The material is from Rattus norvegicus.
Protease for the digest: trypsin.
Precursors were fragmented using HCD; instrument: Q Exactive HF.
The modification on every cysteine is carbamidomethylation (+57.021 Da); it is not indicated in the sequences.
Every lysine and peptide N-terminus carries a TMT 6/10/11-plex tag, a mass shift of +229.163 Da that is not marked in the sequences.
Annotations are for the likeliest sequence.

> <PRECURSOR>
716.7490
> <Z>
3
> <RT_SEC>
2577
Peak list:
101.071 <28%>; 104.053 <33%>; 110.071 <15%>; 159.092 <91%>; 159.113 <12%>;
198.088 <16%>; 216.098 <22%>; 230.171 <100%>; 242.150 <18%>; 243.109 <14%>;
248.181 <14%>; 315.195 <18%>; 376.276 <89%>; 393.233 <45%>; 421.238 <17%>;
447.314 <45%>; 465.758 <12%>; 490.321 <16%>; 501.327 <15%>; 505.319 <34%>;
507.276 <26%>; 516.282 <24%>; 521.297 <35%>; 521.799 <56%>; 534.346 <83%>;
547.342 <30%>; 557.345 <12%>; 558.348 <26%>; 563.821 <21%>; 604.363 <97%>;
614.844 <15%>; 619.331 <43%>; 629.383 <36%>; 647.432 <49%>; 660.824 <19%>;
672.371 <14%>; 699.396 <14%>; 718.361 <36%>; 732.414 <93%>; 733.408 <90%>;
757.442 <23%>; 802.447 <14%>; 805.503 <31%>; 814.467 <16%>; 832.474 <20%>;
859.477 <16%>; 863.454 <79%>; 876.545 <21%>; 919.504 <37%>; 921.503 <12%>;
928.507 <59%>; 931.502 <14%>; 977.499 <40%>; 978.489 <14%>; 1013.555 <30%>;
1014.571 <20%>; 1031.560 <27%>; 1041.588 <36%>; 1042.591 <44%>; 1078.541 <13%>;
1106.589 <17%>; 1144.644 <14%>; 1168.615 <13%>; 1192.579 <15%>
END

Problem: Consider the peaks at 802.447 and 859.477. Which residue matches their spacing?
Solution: Gap: 57.030 | Match: glycine (G) | Residue mass: 57.021

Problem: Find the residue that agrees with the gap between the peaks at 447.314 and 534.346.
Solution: The peaks are 87.032 apart, matching serine (S) with residue mass 87.032.

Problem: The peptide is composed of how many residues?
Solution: The peptide has 18 residues.

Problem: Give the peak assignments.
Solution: 101.071 (Q immonium); 198.088 (internal SGA-H2O); 216.098 (internal SGA); 230.171 (whole tag); 376.276 (y1); 447.314 (y2); 534.346 (y3); 557.345 (b3); 647.432 (y4); 802.447 (b6); 805.503 (y6); 859.477 (b7); 876.545 (y7); 1013.555 (b9-H2O); 1031.560 (b9); 1144.644 (b10)

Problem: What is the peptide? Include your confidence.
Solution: VIDGTSGATLQASALSAK - high